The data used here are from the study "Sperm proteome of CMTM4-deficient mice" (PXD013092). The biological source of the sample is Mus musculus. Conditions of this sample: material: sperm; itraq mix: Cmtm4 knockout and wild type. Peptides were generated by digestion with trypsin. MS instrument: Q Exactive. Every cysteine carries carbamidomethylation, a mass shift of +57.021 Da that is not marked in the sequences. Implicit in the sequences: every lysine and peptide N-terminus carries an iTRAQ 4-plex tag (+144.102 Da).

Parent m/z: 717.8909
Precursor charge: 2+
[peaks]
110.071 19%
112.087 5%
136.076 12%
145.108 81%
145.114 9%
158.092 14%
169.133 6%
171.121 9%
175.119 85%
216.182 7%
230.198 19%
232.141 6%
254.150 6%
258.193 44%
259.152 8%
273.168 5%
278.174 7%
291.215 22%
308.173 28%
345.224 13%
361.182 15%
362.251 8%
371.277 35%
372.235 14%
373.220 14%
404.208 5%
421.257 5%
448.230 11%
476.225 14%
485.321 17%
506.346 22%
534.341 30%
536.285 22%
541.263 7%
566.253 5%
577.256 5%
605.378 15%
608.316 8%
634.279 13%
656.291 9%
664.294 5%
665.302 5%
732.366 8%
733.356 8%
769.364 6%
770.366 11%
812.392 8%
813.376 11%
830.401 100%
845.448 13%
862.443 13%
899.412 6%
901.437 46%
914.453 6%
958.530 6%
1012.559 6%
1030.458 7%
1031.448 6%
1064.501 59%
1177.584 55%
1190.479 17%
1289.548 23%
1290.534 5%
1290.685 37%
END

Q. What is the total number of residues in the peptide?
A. Length: 12 residues.

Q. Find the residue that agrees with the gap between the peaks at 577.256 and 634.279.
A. It works out to 57.023, which fits glycine (G) (residue mass 57.021).

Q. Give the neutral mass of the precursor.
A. Evaluating 2 × (m/z − 1.00728) gives 1433.767 Da.

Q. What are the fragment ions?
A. 830.40 (y8), 175.12 (y1), 145.11 (cleaved tag), 1064.50 (y10), 1177.58 (y11), 901.44 (y9), 258.19 (b1), 371.28 (b2), 534.34 (b3), 506.35 (a3), 230.20 (a1), 605.38 (b4), 361.18 (y3), 158.09 (y1-NH3), 634.28 (y6), 136.08 (Imm-Y), 813.38 (y8-NH3), 812.39 (y8-H2O), 541.26 (PVGSEA internal), 254.15 (PVG internal), 577.26 (y5), 112.09 (Imm-R-NH3)

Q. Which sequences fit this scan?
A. ILYAPVGSEADR
P(correct): 0.99

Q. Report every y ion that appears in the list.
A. y1, y3, y5, y6, y8, y9, y10 and y11.

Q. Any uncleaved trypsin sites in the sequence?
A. No missed cleavages.

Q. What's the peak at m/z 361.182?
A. That's y3 at m/z 361.182, in other words the last 3 residues (ADR), charge 1+.